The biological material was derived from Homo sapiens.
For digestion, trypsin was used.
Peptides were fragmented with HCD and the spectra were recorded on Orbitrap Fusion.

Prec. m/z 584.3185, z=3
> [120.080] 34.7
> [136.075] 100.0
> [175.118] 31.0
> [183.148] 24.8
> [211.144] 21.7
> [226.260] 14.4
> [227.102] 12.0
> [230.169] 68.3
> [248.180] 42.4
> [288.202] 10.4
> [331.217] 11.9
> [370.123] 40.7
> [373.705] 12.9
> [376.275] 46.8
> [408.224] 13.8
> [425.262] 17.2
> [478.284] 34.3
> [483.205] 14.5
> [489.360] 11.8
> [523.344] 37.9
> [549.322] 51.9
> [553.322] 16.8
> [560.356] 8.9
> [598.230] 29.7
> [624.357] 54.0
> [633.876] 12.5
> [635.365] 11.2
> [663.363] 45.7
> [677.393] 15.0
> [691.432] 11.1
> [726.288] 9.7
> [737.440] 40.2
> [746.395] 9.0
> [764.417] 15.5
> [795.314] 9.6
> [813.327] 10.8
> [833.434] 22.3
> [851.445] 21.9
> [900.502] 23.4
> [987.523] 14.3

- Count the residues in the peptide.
  Residue count: 13.

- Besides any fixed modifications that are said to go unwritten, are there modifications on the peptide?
  Yes, it carries a TMT 6/10/11-plex tag on the N-terminus.

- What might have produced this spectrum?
  1. (tmt)-TFANTSYLAQHLR [firm, 99%]

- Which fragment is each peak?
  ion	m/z
imm(F)	120.080
imm(Y)	136.075
y1	175.118
whole tag	230.169
y2	288.202
b1	331.217
y3	425.262
b2	478.284
b3	549.322
y4	553.322
y5	624.357
a4	635.365
b4	663.363
y6	737.440
b5-H2O	746.395
b5	764.417
b6-H2O	833.434
b6	851.445
y7	900.502
y8	987.523

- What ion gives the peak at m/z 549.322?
  m/z 549.322 = b3; the first 3 residues (TFA), charge 1+.